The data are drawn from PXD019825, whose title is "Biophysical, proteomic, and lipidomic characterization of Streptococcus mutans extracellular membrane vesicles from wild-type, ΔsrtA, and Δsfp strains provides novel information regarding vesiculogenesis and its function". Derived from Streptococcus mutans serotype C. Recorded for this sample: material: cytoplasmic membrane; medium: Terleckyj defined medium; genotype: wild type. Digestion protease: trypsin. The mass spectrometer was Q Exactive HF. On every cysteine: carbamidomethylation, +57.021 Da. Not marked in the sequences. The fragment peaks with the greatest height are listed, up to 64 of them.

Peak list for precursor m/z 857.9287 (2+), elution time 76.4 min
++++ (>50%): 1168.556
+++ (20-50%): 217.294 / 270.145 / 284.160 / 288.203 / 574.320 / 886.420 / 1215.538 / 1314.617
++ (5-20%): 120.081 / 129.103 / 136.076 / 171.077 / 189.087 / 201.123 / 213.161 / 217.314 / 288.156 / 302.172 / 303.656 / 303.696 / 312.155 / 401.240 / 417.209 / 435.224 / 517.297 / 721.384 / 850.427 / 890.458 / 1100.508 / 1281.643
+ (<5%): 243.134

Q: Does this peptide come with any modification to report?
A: Nope.

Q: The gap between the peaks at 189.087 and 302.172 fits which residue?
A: gap=113.085; residue=leucine or isoleucine (L/I); residue mass=113.084

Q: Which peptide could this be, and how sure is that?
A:
1) TSLVVDSYEFGPSVSK - 99%

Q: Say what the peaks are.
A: 284.160 (b3-H2O); 1215.538 (y11); 1314.617 (y12); 574.320 (y6); 302.172 (b3); 129.103 (y1-H2O); 721.384 (y7); 401.240 (b4); 517.297 (y5); 1100.508 (y10); 120.081 (immonium F); 171.077 (b2-H2O); 850.427 (y8); 189.087 (b2); 417.209 (y8-NH3 2+); 136.076 (immonium Y)